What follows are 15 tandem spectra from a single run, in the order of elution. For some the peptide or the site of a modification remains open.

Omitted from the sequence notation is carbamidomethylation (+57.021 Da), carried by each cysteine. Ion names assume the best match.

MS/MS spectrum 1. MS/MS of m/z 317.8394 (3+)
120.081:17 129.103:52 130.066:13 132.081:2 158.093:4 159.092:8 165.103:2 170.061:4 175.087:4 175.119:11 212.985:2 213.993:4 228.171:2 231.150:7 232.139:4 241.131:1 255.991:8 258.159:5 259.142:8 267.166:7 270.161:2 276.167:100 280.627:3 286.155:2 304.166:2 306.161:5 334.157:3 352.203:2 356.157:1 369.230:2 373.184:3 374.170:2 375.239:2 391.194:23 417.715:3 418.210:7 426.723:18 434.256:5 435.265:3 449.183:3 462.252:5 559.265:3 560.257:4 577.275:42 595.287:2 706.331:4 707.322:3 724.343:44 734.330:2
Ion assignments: immonium F = 120.081, y1-NH3+ = 158.093, immonium W = 159.092, y1+ = 175.119, b2+ = 228.171, y2-H2O+ = 258.159, y2-NH3+ = 259.142, y2+ = 276.167, y4-NH3++ = 280.627, int. FW-CO = 306.161, int. FW = 334.157, y3-H2O+ = 373.184, y3-NH3+ = 374.170, b3+ = 375.239, y3+ = 391.194, y6-H2O++ = 417.715, y6-NH3++ = 418.210, y6++ = 426.723, int. FWD = 449.183, int. KFW = 462.252, y4-H2O+ = 559.265, y4+ = 577.275, y5-H2O+ = 706.331, y5-NH3+ = 707.322, y5+ = 724.343
Peptide candidates:
1. VKFWDTR [very high]
Molecular formula: C45H66N12O11 | Precursor error: -1.1 ppm | Bond coverage: 6 of 6 | Neutral mass: 950.496 Da

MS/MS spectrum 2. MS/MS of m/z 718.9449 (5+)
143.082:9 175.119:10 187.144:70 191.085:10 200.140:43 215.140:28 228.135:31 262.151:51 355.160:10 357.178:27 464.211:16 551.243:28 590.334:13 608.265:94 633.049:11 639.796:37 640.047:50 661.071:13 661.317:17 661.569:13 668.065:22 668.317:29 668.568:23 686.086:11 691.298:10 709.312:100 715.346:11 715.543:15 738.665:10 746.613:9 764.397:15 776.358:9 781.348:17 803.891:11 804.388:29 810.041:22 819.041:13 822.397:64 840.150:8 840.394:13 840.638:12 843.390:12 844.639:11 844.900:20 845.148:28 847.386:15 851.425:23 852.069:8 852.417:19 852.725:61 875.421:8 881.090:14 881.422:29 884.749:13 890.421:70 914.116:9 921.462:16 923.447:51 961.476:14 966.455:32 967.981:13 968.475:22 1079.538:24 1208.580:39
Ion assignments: y1+ = 175.119, a2+ = 187.144, b2+ = 215.140, y2+ = 262.151, y7++ = 355.160, int. DQL = 357.178, y4+ = 464.211, y5+ = 551.243, y6+ = 608.265, y7-H2O+ = 691.298, y7+ = 709.312, precursor-NH3^5 = 715.346, precursor-NH3^5 isotope = 715.543, y8-H2O+ = 804.388, b19+++ = 810.041, y8+ = 822.397, b20+++ = 852.725, b21+++ = 890.421, y9+ = 921.462, b22+++ = 923.447
Peptide candidates:
1. TLEEHSHWVWNVRYNHSHDQLVLTGSSDSR isolated at M+1 [moderate]
2. TLEEHSHWVWNVRYN[Deamidated]HSHDQLVLTGSSDSR [very low]
3. TLEEHSHWVWN[Deamidated]VRYNHSHDQLVLTGSSDSR [very low]
4. TLEEHSHWVWNVRYNHSHDQ[Deamidated]LVLTGSSDSR [very low]
Neutral mass: 3589.688 Da (M+1 peak)

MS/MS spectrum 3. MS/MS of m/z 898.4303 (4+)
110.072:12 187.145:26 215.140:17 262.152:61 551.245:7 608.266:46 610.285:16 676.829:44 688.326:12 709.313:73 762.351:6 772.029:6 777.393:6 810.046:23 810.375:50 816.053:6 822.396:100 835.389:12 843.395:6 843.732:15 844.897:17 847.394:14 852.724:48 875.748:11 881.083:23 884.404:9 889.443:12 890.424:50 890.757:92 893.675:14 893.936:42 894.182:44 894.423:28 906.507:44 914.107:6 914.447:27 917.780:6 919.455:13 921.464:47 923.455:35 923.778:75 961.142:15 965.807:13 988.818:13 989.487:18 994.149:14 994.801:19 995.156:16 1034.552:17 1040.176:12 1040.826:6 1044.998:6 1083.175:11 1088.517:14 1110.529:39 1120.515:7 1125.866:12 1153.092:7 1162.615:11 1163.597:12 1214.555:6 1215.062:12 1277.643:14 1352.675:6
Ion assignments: immonium H = 110.072, a2+ = 187.145, b2+ = 215.140, y2+ = 262.152, y5+ = 551.245, y6+ = 608.266, b5+ = 610.285, y7+ = 709.313, b19+++ = 810.046, b19+++ isotope = 810.375, y8+ = 822.396, b20+++ = 852.724, b21+++ = 890.424, b21+++ isotope = 890.757, precursor-H2O++++ = 893.675, precursor-NH3++++ = 893.936, precursor-NH3++++ isotope = 894.182, b14++ = 919.455, y9+ = 921.464, b22+++ = 923.455, b23+++ = 961.142, y25+++ = 994.149, y10+ = 1034.552, b16++ = 1044.998, b17++ = 1088.517, y28+++ = 1125.866, y11+ = 1162.615, b19++ = 1214.555, b19++ isotope = 1215.062, y12+ = 1277.643
Peptide candidates:
1. TLEEHSHWVWNVRYNHSHDQLVLTGSSDSR isolated at M+1 [high]
Molecular formula: C156H229N49O50 | Bond coverage: 14 of 29 | Neutral mass: 3589.692 Da (M+1 peak)

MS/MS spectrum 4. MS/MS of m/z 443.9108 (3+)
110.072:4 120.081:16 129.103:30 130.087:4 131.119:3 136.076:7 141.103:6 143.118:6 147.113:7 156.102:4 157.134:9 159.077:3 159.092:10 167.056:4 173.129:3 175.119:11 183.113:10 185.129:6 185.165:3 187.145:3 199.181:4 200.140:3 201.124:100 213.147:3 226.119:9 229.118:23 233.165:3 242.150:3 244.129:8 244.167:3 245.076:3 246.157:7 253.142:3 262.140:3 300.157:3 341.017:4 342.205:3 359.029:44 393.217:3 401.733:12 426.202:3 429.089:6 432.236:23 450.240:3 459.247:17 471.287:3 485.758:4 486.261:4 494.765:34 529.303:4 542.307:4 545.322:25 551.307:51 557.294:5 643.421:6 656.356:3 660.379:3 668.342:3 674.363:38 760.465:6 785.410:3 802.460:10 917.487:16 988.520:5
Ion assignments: int. LA-CO = 157.134, immonium W = 159.092, y1+ = 175.119, int. LA = 185.129, a2+ = 201.124, b2+ = 229.118, int. DK = 244.129, y2+ = 246.157, int. LAD = 300.157, b3+ = 342.205, y6-NH3++ = 393.217, y6++ = 401.733, y3+ = 432.236, y7-H2O++ = 450.240, y7++ = 459.247, y8-H2O++ = 485.758, y8-H2O++ isotope = 486.261, y8++ = 494.765, y9-H2O++ = 542.307, y4+ = 545.322, y9++ = 551.307, y5+ = 674.363, b7+ = 785.410, y6+ = 802.460, y7+ = 917.487, y8+ = 988.520
Peptide candidates:
1. DLLADKELWAR [very high]
Molecular formula: C60H96N16O18 | Precursor error: +1.3 ppm | Bond coverage: 9 of 10 | Neutral mass: 1328.711 Da

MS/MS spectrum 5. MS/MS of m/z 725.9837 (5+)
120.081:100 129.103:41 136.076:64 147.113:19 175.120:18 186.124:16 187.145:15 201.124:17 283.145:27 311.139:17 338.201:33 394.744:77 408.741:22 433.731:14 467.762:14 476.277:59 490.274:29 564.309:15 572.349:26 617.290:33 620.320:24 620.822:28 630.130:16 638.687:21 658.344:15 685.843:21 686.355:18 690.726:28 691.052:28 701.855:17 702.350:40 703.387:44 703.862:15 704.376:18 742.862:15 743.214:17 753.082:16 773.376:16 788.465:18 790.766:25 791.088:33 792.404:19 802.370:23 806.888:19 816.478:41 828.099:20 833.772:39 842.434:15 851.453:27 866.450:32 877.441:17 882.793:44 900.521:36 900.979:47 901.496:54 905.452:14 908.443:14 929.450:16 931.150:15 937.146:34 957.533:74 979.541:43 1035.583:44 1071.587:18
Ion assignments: immonium F = 120.081, y1-H2O+ = 129.103, immonium Y = 136.076, y1+ = 147.113, int. KG = 186.124, y2-NH3+ = 201.124, int. YF-CO = 283.145, int. YF = 311.139, b7++ = 408.741, b8++ = 490.274, y6+ = 572.349, y19+++ = 638.687, b11++ = 685.843, b6-NH3+ = 686.355, y21+++ = 690.726, b6+ = 703.387, b12++ = 742.862, y24+++ = 790.766, b14++ = 806.888, b7+ = 816.478, y25+++ = 833.772, y17++ = 851.453, y26+++ = 882.793, y10+ = 900.521, y18++ = 900.979, y27+++ = 937.146, y19++ = 957.533, b8+ = 979.541, y21++ = 1035.583
Peptide candidates:
1. RKDGVFLYFEDNAGVIVNNKGEMKGSAITGPVAK isolated at M+1 [high]
Molecular formula: C161H258N44O49S | Bond coverage: 15 of 33 | Neutral mass: 3624.882 Da (M+1 peak)

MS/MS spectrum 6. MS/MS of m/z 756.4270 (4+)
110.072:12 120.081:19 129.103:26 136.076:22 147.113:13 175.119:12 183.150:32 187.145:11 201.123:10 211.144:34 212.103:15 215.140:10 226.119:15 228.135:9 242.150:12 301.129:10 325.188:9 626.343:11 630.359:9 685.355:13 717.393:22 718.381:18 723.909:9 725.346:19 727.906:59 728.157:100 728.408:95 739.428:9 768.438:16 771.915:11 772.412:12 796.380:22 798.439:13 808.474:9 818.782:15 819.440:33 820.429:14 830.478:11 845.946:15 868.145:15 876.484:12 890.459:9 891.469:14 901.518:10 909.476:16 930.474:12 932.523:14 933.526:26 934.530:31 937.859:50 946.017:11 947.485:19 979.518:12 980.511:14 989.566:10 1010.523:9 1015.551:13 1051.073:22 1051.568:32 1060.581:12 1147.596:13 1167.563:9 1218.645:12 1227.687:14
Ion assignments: immonium H = 110.072, immonium F = 120.081, y1+ = 175.119, a2+ = 183.150, b2+ = 211.144, y5+ = 626.343, y25++++ = 727.906, y25++++ isotope = 728.157, y25++++ 2nd isotope = 728.408, y6+ = 739.428, y13++ = 772.412, y21+++ = 818.782, y14++ = 845.946, y7+ = 876.484, y24+++ = 937.859, y16++ = 946.017, y8+ = 989.566, y18++ = 1051.073, y18++ isotope = 1051.568, y10+ = 1227.687
Peptide candidates:
1. IPPLFPQKPLSLFQTSHTLHLSHLNR isolated at M+1 [high]
Molecular formula: C141H221N39O35 | Bond coverage: 13 of 25 | Neutral mass: 3021.679 Da (M+1 peak)

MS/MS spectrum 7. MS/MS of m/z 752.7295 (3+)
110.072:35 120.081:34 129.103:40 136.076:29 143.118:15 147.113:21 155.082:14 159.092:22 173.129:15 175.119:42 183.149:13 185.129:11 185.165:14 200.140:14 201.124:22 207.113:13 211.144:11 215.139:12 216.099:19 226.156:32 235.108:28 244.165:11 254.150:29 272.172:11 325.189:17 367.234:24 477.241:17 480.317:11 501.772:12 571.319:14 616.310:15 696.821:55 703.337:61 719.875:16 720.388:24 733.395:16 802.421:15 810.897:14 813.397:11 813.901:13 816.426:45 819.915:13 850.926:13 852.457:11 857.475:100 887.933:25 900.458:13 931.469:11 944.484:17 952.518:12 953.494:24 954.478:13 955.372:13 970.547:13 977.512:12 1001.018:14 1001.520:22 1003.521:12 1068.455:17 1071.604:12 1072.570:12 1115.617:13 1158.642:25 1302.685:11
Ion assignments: immonium H = 110.072, immonium W = 159.092, y1+ = 175.119, y9++ = 477.241, y6+ = 616.310, y7+ = 703.337, y15-NH3++ = 810.897, y8+ = 816.426, b8-H2O+ = 857.475, y16++ = 887.933, y17++ = 944.484, y9+ = 953.494, y18++ = 1001.018, y18++ isotope = 1001.520
Peptide candidates:
1. [Acetyl]-NVLLHQAGEIWHISASPADR [high]
Molecular formula: C100H154N30O30 | Precursor error: +9.7 ppm | Bond coverage: 8 of 19 | Neutral mass: 2255.167 Da

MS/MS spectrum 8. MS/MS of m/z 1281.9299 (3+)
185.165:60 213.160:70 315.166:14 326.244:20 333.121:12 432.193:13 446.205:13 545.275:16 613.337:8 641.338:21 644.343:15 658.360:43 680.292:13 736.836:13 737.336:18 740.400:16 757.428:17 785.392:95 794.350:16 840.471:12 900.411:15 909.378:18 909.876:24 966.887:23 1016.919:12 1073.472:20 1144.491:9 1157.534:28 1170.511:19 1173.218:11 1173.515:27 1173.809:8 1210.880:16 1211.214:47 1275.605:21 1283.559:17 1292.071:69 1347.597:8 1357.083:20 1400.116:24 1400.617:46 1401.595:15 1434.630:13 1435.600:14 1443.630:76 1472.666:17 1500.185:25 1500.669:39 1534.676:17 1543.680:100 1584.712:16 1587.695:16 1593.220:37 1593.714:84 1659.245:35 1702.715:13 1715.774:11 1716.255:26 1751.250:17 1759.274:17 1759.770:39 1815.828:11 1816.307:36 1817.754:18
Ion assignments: a2+ = 185.165, b2+ = 213.160, int. LSN = 315.166, b3+ = 326.244, int. SNM = 333.121, int. SNMV = 432.193, int. LSNM = 446.205, b6-NH3+ = 641.338, b6+ = 658.360, y11++ = 680.292, y12++ = 736.836, y12++ isotope = 737.336, b7-NH3+ = 740.400, b7+ = 757.428, y6+ = 785.392, y13++ = 794.350, y7+ = 900.411, y15++ = 909.378, y15++ isotope = 909.876, y16++ = 966.887, y9+ = 1157.534, y32+++ = 1210.880, y32+++ isotope = 1211.214, precursor-H2O+++ = 1275.605, y22-NH3++ = 1283.559, y22++ = 1292.071, y23-H2O++ = 1347.597, y24++ = 1400.116, y24++ isotope = 1400.617, y25-H2O++ = 1434.630, y25++ = 1443.630, y12+ = 1472.666, y26++ = 1500.185, y27-H2O++ = 1534.676, y27++ = 1543.680, y28-NH3++ = 1584.712, y13+ = 1587.695, y28++ = 1593.220, y28++ isotope = 1593.714, y14+ = 1702.715, y30++ = 1715.774, y31++ = 1759.274, y31++ isotope = 1759.770, y32++ = 1815.828, y15+ = 1817.754
Peptide candidates:
1. VILSNMVSISSEPFGHLVDDDDISDQEDHRSEEK isolated at M+1 [high]
Molecular formula: C161H252N44O63S | Bond coverage: 18 of 33 | Neutral mass: 3842.768 Da (M+1 peak)

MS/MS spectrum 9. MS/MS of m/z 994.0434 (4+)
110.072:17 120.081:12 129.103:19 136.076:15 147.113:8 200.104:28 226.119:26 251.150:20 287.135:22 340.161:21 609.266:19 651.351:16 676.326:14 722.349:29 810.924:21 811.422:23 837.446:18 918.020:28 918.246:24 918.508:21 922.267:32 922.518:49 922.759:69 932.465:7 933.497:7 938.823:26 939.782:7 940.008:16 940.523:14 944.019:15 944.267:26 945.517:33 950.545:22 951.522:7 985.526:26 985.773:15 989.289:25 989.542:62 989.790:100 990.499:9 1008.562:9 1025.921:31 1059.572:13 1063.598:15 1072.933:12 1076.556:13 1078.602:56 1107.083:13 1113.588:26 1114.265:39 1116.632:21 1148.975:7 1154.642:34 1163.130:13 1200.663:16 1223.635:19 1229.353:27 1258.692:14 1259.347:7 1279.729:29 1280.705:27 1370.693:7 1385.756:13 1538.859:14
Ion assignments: immonium H = 110.072, immonium F = 120.081, y1-H2O+ = 129.103, y1+ = 147.113, b2+ = 200.104, b3+ = 287.135, int. PQN = 340.161, b6-NH3+ = 609.266, y5+ = 651.351, b7-NH3+ = 722.349, b16-H2O++ = 811.422, y7+ = 837.446, y34++++ = 922.267, y34++++ isotope = 922.518, y8-NH3+ = 933.497, y35++++ = 944.019, y35++++ isotope = 944.267, y8+ = 950.545, precursor-H2O++++ = 989.289, precursor-NH3++++ = 989.542, precursor-NH3++++ isotope = 989.790, y28+++ = 1025.921, y29+++ = 1059.572, y9+ = 1063.598, y30+++ = 1078.602, y20++ = 1116.632, y10+ = 1200.663, y34+++ = 1229.353, y23++ = 1279.729, y12+ = 1385.756
Peptide candidates:
1. QASPQNLGTPGLLHPQTSPLLHSLVGQHILSVQQFTK isolated at M+1 [high]
Molecular formula: C178H287N51O52 | Bond coverage: 14 of 36 | Neutral mass: 3972.144 Da (M+1 peak)

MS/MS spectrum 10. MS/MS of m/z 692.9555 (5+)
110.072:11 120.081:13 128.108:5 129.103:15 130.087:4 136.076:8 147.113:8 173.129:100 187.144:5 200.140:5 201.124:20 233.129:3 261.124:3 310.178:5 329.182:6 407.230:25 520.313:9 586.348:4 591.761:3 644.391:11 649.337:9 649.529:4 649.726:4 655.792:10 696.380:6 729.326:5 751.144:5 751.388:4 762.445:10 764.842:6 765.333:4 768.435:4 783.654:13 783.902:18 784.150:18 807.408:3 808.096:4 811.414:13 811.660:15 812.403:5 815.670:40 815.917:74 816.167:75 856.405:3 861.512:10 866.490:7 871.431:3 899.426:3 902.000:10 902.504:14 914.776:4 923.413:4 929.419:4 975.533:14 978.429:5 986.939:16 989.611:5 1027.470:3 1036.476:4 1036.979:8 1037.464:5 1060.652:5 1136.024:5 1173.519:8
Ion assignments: immonium H = 110.072, immonium F = 120.081, y1-H2O+ = 129.103, y1-NH3+ = 130.087, immonium Y = 136.076, y1+ = 147.113, a2+ = 173.129, b2+ = 201.124, y2+ = 310.178, b3+ = 329.182, y3+ = 407.230, y4+ = 520.313, y10-NH3++ = 586.348, y11++ = 644.391, y18+++ = 696.380, y6+ = 762.445, y21+++ = 808.096, b14-NH3++ = 856.405, y7+ = 861.512, y15++ = 866.490, b15-H2O++ = 899.426, y16++ = 902.000, y16++ isotope = 902.504, y17++ = 975.533, y8+ = 989.611, y9+ = 1060.652
Peptide candidates:
1. SIQMMRQYTSFHFASLEDVQAKVLEIPYK isolated at M+1 [high]
Molecular formula: C157H243N39O45S2 | Bond coverage: 16 of 28 | Neutral mass: 3459.741 Da (M+1 peak)

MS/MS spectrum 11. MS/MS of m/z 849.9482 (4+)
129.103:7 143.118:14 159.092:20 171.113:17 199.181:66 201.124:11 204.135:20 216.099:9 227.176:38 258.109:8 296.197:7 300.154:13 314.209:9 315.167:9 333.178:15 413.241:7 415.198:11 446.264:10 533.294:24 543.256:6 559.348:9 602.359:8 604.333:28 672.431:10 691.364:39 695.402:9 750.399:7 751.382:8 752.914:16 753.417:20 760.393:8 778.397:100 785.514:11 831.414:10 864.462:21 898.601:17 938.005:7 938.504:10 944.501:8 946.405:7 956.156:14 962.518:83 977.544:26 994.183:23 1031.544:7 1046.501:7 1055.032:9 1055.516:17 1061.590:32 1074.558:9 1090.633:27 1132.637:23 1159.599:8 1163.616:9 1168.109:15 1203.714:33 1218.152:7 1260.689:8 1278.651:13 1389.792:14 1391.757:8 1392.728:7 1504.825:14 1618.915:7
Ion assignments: y1-H2O+ = 129.103, int. AV-CO = 143.118, immonium W = 159.092, int. AV = 171.113, a2+ = 199.181, int. IS = 201.124, y2+ = 204.135, int. SQ = 216.099, b2+ = 227.176, int. QE = 258.109, b3-H2O+ = 296.197, int. LAD = 300.154, b3+ = 314.209, y3-H2O+ = 315.167, y3+ = 333.178, int. LWD = 415.198, y4+ = 446.264, y5+ = 533.294, int. WDLQ = 543.256, b11++ = 602.359, y6+ = 604.333, y7+ = 691.364, b12++ = 695.402, b13++ = 752.914, b13++ isotope = 753.417, y8-H2O+ = 760.393, y8+ = 778.397, b8+ = 864.462, b16++ = 938.005, b16++ isotope = 938.504, y10-H2O+ = 944.501, y10+ = 962.518, b9+ = 977.544, y11+ = 1061.590, b10+ = 1090.633, b21-NH3++ = 1159.599, b21++ = 1168.109, b11+ = 1203.714, y13+ = 1260.689, b12+ = 1389.792, b13+ = 1504.825
Peptide candidates:
1. IISLADNHILLWDLQESSSQAVLASSASLEGK isolated at M+1 [high]
Molecular formula: C149H243N39O51 | Bond coverage: 19 of 31 | Neutral mass: 3395.764 Da (M+1 peak)

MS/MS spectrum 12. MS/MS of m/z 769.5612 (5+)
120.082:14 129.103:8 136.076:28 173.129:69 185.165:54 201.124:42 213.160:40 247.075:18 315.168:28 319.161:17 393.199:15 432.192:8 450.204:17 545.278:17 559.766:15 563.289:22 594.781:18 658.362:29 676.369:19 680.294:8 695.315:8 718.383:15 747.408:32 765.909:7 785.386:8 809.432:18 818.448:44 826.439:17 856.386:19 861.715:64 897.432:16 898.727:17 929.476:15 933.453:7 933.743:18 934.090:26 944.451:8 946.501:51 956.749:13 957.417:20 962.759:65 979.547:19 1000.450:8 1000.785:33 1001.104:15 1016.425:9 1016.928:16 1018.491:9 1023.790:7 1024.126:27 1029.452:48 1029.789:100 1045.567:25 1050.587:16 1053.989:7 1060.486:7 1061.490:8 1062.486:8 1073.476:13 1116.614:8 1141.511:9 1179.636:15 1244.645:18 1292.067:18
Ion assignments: immonium F = 120.082, y1-H2O+ = 129.103, a2+ = 185.165, b2+ = 213.160, int. LSN = 315.168, y6++ = 393.199, int. SNMV = 432.192, b6+ = 658.362, y11++ = 680.294, y6+ = 785.386, b8-H2O+ = 826.439, y22+++ = 861.715, y24+++ = 933.743, y25+++ = 962.759, y26+++ = 1000.450, y26+++ isotope = 1000.785, y17++ = 1016.425, y17++ isotope = 1016.928, y8+ = 1029.452, y28+++ = 1062.486, y19++ = 1141.511, y22++ = 1292.067
Peptide candidates:
1. VILSNMVSISSEPFGHLVDDDDISDQEDHRSEEK isolated at M+1 [high]
Molecular formula: C161H252N44O63S | Bond coverage: 11 of 33 | Neutral mass: 3842.770 Da (M+1 peak)

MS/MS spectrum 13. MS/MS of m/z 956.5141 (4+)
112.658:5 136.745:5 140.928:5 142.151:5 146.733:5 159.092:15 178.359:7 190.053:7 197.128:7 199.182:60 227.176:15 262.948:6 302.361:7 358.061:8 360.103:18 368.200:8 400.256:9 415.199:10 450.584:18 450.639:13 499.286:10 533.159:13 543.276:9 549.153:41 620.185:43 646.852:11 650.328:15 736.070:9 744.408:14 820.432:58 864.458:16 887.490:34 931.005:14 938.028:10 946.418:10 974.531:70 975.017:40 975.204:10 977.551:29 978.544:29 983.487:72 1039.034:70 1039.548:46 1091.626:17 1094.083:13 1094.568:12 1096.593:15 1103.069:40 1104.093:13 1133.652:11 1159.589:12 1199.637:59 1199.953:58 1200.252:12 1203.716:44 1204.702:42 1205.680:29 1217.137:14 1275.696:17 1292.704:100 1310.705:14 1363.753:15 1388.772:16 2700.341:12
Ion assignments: immonium W = 159.092, a2+ = 199.182, b2+ = 227.176, int. LWD = 415.199, b13-NH3++ = 744.408, b8+ = 864.458, y18++ = 887.490, y19++ = 931.005, y20++ = 974.531, b9+ = 977.551, y21++ = 1039.034, y22-H2O++ = 1094.083, y22-NH3++ = 1094.568, y22++ = 1103.069, b21-NH3++ = 1159.589, b11+ = 1203.716, y24++ = 1217.137, y13+ = 1275.696, y14+ = 1388.772
Peptide candidates:
1. IISLADNHILLWDLQESSSQAVLASSASLEGKGQLK isolated at M+1 [high]
Molecular formula: C168H277N45O56 | Bond coverage: 12 of 35 | Neutral mass: 3822.027 Da (M+1 peak)

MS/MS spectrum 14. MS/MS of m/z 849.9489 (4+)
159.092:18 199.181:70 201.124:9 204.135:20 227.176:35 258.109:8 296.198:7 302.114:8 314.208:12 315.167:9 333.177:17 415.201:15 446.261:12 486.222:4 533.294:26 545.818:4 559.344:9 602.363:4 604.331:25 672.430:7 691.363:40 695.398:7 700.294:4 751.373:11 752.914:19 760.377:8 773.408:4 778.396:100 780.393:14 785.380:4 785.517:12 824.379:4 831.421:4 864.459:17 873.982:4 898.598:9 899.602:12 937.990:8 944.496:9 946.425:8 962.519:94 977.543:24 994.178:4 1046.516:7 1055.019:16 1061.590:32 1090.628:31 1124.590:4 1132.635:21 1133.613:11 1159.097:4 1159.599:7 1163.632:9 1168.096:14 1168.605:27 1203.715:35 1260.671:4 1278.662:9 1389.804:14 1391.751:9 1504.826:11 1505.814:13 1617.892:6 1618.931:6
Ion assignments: immonium W = 159.092, a2+ = 199.181, int. IS = 201.124, y2+ = 204.135, b2+ = 227.176, int. QE = 258.109, b3-H2O+ = 296.198, int. WD = 302.114, b3+ = 314.208, y3-H2O+ = 315.167, y3+ = 333.177, int. LWD = 415.201, y4+ = 446.261, int. DLQE = 486.222, y5+ = 533.294, b10++ = 545.818, b11++ = 602.363, y6+ = 604.331, y7+ = 691.363, b12++ = 695.398, b13++ = 752.914, y8+ = 778.396, y9-H2O+ = 831.421, b8+ = 864.459, y10+ = 962.519, b9+ = 977.543, y11+ = 1061.590, b10+ = 1090.628, b21-H2O++ = 1159.097, b21-NH3++ = 1159.599, b21++ = 1168.096, b21++ isotope = 1168.605, b11+ = 1203.715, y13+ = 1260.671, b12+ = 1389.804, b13+ = 1504.826, b14+ = 1617.892
Peptide candidates:
1. IISLADNHILLWDLQESSSQAVLASSASLEGK isolated at M+1 [high]
Molecular formula: C149H243N39O51 | Bond coverage: 19 of 31 | Neutral mass: 3395.766 Da (M+1 peak)

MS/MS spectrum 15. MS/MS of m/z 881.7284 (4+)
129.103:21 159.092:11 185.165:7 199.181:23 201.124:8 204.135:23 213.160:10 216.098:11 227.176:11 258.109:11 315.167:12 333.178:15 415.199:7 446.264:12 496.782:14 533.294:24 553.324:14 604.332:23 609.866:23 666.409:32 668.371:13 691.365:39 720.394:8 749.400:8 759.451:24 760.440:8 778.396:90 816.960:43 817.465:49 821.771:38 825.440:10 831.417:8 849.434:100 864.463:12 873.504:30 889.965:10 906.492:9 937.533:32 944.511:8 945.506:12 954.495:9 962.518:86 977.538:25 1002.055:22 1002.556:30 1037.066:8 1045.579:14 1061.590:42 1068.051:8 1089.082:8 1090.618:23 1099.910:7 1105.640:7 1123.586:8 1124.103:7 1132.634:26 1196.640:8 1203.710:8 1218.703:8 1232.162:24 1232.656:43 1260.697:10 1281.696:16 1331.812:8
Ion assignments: y1-H2O+ = 129.103, immonium W = 159.092, int. VL-CO = 185.165, int. II-CO = 199.181, int. IS = 201.124, y2+ = 204.135, int. VL = 213.160, int. SQ = 216.098, int. II = 227.176, int. QE = 258.109, y3-H2O+ = 315.167, y3+ = 333.178, int. LWD = 415.199, y4+ = 446.264, b9++ = 496.782, y5+ = 533.294, b10++ = 553.324, y6+ = 604.332, b11++ = 609.866, b12++ = 666.409, b17+++ = 668.371, y7+ = 691.365, b13++ = 759.451, y8+ = 778.396, b14++ = 816.960, b14++ isotope = 817.465, b22+++ = 821.771, y9-H2O+ = 831.417, y9+ = 849.434, b15++ = 873.504, b16++ = 937.533, y10-H2O+ = 944.511, y10+ = 962.518, b17++ = 1002.055, b17++ isotope = 1002.556, b18-NH3++ = 1037.066, b18++ = 1045.579, y11+ = 1061.590, b19++ = 1089.082, b10+ = 1105.640, y12+ = 1132.634, b21++ = 1196.640, b22++ = 1232.162, b22++ isotope = 1232.656, b23++ = 1281.696, b12+ = 1331.812
Peptide candidates:
1. KIISLADNHILLWDLQESSSQAVLASSASLEGK [very high]
Molecular formula: C155H255N41O52 | Precursor error: +7.8 ppm | Bond coverage: 22 of 32 | Neutral mass: 3522.884 Da

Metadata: The sample analysed here came from Homo sapiens. Digestion: trypsin. Tandem mass spectra were obtained by HCD.